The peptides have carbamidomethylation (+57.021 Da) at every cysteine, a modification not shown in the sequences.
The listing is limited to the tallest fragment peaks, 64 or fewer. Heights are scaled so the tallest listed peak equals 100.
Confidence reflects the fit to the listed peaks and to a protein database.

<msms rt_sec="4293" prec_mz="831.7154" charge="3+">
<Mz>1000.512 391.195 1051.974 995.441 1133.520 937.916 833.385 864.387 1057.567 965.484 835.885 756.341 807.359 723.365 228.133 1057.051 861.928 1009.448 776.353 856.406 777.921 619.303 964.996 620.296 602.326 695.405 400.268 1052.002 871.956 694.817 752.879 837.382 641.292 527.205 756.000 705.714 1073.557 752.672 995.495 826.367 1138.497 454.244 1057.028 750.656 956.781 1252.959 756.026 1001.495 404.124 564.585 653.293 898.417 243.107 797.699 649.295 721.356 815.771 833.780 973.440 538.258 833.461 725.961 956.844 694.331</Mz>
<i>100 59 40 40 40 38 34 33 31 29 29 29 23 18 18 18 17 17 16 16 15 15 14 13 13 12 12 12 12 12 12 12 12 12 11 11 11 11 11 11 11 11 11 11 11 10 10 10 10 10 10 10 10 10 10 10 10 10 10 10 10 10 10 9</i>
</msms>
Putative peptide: NLYLDFGGPEGELTMDLHSCPK
Match confidence: 0.90
Calculated mass: 2492.1352 Da; Backbone bonds with an ion: 9 of 21; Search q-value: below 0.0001; From protein: Beta-2-syntrophin (SNTB2, Q13425); Taxon: Homo sapiens; Precursor neutral mass: 2492.124 Da; Order not fixed by the main ion series: N1-L2, P9-E10, G11-M15, D16-K22
Fragment ions: 391.195 (b3+), 1051.974 (y19++), 995.441 (y18++), 1133.520 (y20++), 937.916 (y17++), 864.387 (y16++), 835.885 (y15++), 807.359 (y14++), 723.365 (y6-H2O+), 228.133 (b2+), 856.406 (y7+), 619.303 (b5+), 694.331 (y12++)

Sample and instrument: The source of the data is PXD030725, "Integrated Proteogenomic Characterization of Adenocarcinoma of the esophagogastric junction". Organism of origin: Homo sapiens. The sample: material: esophagogastric junction tissue. For digestion, trypsin was used. Instrument used: autoflex.